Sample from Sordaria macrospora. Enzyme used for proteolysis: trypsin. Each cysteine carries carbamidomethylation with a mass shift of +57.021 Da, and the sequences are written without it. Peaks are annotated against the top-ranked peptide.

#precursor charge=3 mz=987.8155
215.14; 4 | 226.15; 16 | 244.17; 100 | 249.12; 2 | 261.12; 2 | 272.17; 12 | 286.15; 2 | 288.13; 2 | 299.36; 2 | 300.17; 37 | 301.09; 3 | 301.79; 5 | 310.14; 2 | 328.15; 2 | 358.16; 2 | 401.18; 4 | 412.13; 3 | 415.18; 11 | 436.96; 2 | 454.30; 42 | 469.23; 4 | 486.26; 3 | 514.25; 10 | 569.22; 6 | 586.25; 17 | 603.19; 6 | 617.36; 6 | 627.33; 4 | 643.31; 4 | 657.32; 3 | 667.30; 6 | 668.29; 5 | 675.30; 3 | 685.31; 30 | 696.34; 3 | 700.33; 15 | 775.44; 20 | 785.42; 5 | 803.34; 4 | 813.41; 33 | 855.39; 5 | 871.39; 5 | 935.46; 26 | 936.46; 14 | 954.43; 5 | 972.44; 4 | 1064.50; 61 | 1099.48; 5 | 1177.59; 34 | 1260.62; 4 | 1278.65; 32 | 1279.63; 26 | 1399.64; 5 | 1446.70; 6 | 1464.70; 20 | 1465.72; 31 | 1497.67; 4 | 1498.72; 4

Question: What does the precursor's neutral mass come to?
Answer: First m/z − 1.00728, then × 3: 2960.425 Da.

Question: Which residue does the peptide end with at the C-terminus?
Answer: Lysine, K.

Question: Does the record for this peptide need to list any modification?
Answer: No, nothing to report.

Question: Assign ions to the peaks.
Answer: 244.17 y2; 454.30 y4; 617.36 y5; 775.44 y7; 935.46 y8; 1064.50 y9; 1177.59 y10; 1278.65 y11; 1464.70 y12; 300.17 b2; 643.31 b5; 700.33 b6; 813.41 b7; 226.15 y2-H2O; 1260.62 y11-H2O; 1446.70 y12-H2O; 272.17 a2; 785.42 a7; 215.14 internal TI; 261.12 internal YP; 286.15 internal WV; 310.14 internal PTE-H2O; 328.15 internal PTE; 401.18 internal WVD; 415.18 internal DEGL; 586.25 internal PTESGN

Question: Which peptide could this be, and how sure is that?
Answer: LWVDEGLPTESGNVWTIECGTYPIPK, probability 99%

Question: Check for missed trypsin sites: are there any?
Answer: It has none.

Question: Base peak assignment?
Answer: The identity of the m/z 244.17 peak is y2: the last 2 residues (PK), charge 1+.

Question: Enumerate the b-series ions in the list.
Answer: b2, b5, b6 and b7.

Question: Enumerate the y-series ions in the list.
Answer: y2, y4, y5, y7, y8, y9, y10, y11 and y12.